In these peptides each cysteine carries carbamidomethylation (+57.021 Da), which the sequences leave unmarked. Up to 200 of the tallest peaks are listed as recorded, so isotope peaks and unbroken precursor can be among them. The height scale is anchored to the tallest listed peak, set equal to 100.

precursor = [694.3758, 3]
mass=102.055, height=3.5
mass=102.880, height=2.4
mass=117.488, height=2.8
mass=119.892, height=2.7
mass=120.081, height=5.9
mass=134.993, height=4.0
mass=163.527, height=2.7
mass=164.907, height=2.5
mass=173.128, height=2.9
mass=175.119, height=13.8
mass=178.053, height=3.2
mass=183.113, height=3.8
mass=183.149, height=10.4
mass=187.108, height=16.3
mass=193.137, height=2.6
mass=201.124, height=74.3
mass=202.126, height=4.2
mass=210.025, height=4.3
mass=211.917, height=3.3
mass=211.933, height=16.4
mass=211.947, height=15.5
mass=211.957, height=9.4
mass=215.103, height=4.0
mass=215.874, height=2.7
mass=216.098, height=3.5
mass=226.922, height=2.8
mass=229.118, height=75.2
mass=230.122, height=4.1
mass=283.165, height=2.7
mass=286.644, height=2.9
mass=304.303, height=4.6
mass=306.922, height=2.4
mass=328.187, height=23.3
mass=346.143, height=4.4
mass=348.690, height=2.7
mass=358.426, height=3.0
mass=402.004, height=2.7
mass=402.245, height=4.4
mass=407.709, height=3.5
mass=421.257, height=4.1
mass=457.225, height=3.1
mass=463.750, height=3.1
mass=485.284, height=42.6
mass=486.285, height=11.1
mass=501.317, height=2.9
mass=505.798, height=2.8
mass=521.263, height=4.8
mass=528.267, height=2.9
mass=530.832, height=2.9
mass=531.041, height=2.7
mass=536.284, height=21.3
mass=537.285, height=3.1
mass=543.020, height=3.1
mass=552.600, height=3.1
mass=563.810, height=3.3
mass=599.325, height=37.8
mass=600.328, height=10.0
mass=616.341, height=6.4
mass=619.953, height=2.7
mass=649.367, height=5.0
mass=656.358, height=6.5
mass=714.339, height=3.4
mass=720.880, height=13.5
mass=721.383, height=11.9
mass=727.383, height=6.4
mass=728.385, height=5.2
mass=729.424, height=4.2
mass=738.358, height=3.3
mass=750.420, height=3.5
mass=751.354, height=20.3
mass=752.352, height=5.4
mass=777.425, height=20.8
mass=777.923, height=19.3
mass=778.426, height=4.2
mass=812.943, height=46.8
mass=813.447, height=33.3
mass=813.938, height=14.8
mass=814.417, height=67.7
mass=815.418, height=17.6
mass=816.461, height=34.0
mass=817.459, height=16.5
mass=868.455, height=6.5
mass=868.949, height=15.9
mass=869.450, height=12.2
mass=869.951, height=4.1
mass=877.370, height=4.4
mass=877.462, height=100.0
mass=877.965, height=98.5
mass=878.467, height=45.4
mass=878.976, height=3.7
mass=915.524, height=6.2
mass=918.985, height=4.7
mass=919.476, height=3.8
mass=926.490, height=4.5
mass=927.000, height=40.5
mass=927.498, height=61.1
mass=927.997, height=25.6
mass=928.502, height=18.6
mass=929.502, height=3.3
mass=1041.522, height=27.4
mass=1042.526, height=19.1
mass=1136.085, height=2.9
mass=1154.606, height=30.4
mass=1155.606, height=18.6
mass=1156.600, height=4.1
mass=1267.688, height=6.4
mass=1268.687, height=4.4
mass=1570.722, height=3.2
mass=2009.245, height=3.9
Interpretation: DLVEALERDIISQNPNVR - 99%
Modified residues: none | Chemical formula: C88H149N27O31 | Mass error: +6.9 ppm | Matched intensity: 75% | Bond coverage: 14 of 17 | Source protein: Katanin p60 ATPase-containing subunit A1 (KATNA1, O75449) | Protein's organism: Homo sapiens | Observed mass: 2080.106 Da | Residues the ladder does not order: D1-L2, P15-V17
Fragment matches:
y15++ 877.462
y15++ iso1 877.965
b2 229.118
a2 201.124
y7 814.417
y8 927.498
y14++ 812.943
y15++ iso2 878.467
y4 485.284
y16++ 927.000
y5 599.325
y14++ iso1 813.447
b10 1154.606
b9 1041.522
b3 328.187
y13++ 777.425
y13++ iso1 777.923
b9 iso1 1042.526
b10 iso1 1155.606
y8 iso1 928.502
y7 iso1 815.418
y15-NH3++ 868.949
y1 175.119
y12++ 720.880
y15-NH3++ iso1 869.450
y12++ iso1 721.383
y4 iso1 486.285
y5 iso1 600.328
y11++ 656.358
y15-H2O++ 868.455
y6 727.383
b11 1267.688
y6 iso1 728.385
b9++ 521.263
b8 926.490
b11 iso1 1268.687
y13++ iso2 778.426
a2 iso1 202.126
b10 iso2 1156.600
b2 iso1 230.122
y15-NH3++ iso2 869.951
y15++ iso3 878.976
imm(E) 102.055
y7++ 407.709
internal SQ 216.098
y8 iso2 929.502
b8++ 463.750
b4 457.225
b5 528.267
Apparently also in the isolation window: DVMMENYGNLVSLDVLNR, charge 3, m/z 694.67; its peaks: b2 215.103, b3 346.143, y3 402.245, y4 501.317, y5 616.341, y6 729.424, y7 816.461, y8 915.524

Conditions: Organism: Homo sapiens. Recorded for this sample: strain: U2OS; material: cells; method: Q Exactive HF; fraction: F4. Cleavage enzyme: trypsin. Fragmentation mode: HCD.